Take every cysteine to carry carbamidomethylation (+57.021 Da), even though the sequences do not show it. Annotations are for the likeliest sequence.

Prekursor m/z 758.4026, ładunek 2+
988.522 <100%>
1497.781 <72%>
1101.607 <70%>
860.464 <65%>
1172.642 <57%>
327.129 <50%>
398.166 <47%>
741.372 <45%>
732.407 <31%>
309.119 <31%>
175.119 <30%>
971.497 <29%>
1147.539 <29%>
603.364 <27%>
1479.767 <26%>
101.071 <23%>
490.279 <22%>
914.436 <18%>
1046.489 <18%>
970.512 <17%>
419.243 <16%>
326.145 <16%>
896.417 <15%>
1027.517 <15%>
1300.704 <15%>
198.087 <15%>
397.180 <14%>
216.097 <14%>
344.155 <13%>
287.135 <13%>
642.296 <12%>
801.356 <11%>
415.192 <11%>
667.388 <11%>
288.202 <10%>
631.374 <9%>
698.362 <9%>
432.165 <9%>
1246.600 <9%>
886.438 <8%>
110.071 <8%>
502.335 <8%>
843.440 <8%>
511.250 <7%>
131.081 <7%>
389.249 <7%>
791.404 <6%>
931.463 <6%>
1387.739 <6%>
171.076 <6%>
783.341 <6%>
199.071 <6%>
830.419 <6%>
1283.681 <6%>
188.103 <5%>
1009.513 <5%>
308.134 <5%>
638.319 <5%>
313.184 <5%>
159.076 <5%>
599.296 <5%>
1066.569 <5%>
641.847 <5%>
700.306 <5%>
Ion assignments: 175.119 y1 +R | 288.202 y2 +L | 419.243 y3 +M | 490.279 y4 +A | 603.364 y5 +L | 732.407 y6 +E | 860.464 y7 +Q | 988.522 y8 +Q | 1101.607 y9 +L | 1172.642 y10 +A | 1300.704 y11 +Q | 1387.739 y12 +S | 216.097 b2 +QS | 344.155 b3 +Q | 415.192 b4 +A | 843.440 y7-NH3 | 970.512 y8-H2O | 971.497 y8-NH3 | 1283.681 y11-NH3 | 641.847 y11-H2O²⁺ | 198.087 b2-H2O | 199.071 b2-NH3 | 326.145 b3-H2O | 327.129 b3-NH3 | 397.180 b4-H2O | 398.166 b4-NH3 | 511.250 b5-NH3 | 638.319 b6-H2O | 896.417 b8-NH3 | 101.071 a1 | 188.103 a2 | 287.135 int(SQA) | 313.184 int(QAL)
Ranked matches: {"QSQALQQELAMLR": "near certain"}
Mods: none | Elemental formula: C63H110N20O21S | Precursor error: +2.1 ppm | Intensity explained: 65% | Cleavages seen: 12 of 12 | Order not fixed by the main ion series: none

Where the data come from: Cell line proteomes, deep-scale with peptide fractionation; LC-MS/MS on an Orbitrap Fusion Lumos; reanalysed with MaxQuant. Enzyme used for proteolysis: trypsin. The spectra were recorded on Orbitrap Fusion Lumos.